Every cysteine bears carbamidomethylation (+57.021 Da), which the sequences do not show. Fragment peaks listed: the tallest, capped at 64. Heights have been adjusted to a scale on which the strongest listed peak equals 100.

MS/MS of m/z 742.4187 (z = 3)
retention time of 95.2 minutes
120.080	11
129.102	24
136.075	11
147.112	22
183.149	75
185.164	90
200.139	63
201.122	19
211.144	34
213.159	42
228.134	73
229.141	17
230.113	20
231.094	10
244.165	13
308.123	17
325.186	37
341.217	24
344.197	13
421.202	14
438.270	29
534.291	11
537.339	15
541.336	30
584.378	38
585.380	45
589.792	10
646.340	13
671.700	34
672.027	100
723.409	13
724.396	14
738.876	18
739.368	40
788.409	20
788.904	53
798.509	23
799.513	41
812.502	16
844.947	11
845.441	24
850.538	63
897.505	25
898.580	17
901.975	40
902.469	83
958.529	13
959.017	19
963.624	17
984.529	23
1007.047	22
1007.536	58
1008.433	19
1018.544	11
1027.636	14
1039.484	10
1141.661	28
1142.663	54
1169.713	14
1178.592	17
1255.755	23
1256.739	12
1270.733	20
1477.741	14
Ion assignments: 129.102 -> y1-H2O; 147.112 -> y1; 185.164 -> a2; 213.159 -> b2; 537.339 -> b5; 671.700 -> y19+++; 738.876 -> y14++; 788.409 -> y15++; 844.947 -> y16++; 901.975 -> y17++; 902.469 -> y17++ isotope; 1007.047 -> y19++
Peptide: LVPINLVADICGNGKNVTTVK - 0.90
Elemental formula: C97H169N27O30S
Calculated monoisotopic mass: 2224.2249 Da
Error: +4.2 ppm
Matched intensity: 23%
Observed mass: 2224.234 Da
Order not shown by the fragments: L1-V2, P3-I4, A8-V20
Probable second peptide in the scan: NLIDQVTIPAGVLK (2+, m/z 740.94): 228.134 -> b2; 341.217 -> b3; 584.378 -> y6; 798.509 -> y8; 897.505 -> b8

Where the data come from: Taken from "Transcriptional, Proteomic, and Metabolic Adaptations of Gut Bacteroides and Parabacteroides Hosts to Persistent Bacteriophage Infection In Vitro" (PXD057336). Proteolytic enzyme: trypsin. Spectra were recorded on Orbitrap Exploris 480 using HCD fragmentation.